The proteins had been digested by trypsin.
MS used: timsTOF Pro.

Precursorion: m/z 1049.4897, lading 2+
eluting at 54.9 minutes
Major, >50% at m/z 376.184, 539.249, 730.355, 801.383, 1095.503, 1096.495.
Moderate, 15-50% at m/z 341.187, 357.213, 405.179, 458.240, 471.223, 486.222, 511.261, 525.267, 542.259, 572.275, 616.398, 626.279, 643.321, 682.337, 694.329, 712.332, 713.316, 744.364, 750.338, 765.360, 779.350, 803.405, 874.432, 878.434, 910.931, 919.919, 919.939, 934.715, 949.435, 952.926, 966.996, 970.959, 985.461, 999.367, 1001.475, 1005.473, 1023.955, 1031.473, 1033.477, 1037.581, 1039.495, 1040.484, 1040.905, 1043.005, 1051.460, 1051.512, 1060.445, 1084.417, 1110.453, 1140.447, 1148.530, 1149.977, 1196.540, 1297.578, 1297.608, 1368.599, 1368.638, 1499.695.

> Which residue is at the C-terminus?
Lysine, i.e. K.

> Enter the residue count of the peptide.
20 residues.

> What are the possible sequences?
ASTPEIMATTPDGTVSYDNK
Certainty: 99%

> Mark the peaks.
376.184 -> y3+ | 539.249 -> y4+ | 626.279 -> y5+ | 1095.503 -> y10+ | 1196.540 -> y11+ | 1297.578 -> y12+ | 1368.638 -> y13+ | 1499.695 -> y14+ | 750.338 -> y14++ | 919.919 -> y17++ | 486.222 -> b5+ | 730.355 -> b7+ | 801.383 -> b8+ | 910.931 -> y17-H2O++ | 1005.473 -> y19-NH3++ | 712.332 -> b7-H2O+ | 985.461 -> b10-H2O+ | 1040.484 -> prec-H2O++ | 405.179 -> internal MATT

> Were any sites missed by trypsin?
None present.

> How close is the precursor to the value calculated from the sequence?
The mass error is +3.6 ppm, as the calculated m/z is 1049.4859.

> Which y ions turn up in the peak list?
y3, y4, y5, y10, y11, y12, y13, y14 and y17.